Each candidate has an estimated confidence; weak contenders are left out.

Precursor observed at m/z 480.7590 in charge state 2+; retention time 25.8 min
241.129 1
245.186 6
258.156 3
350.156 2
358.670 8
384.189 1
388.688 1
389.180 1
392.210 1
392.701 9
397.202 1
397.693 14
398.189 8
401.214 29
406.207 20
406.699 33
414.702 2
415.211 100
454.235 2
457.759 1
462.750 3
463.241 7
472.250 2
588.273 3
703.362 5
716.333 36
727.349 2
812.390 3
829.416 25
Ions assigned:
m/z 245.186: y2 +IL
m/z 703.362: y6
m/z 258.156: b2 +TR
m/z 588.273: b5 +TDN
m/z 716.333: b6 +Q
m/z 358.670: b6++
m/z 829.416: b7 +I
m/z 415.211: b7++
m/z 241.129: b2-NH3
m/z 350.156: b6-NH3++
m/z 812.390: b7-NH3
m/z 406.207: b7-H2O++
m/z 406.699: b7-NH3++
m/z 472.250: parent-NH3++
Best candidate: TRTDNQIL
Estimated probability: 99%
Molecular formula: C39H69N13O15; Calculated monoisotopic mass: 959.5036 Da; Share of listed intensity explained: 75%; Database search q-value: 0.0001; Source protein: Tyrosine-protein kinase JAK3 (JAK3, P52333); Protein positions: 321-328; Stretches of unproven order: T1-R2, T3-N5

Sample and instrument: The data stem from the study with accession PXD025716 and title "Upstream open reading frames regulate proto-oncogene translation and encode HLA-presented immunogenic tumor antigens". The biological source of the sample is Homo sapiens. Sample conditions: material: CD34-enriched hematopoietic progenitor cells from mobilized blood; clinical group: benign (no hematological malignancy); extract: HLA class I peptides (W6/32 immunoaffinity); method: nano-LC-MS/MS, Orbitrap Fusion Lumos, CID, positive. The peptides under study were measured in the absence of a protease digestion step. Tandem mass spectra were obtained by CID.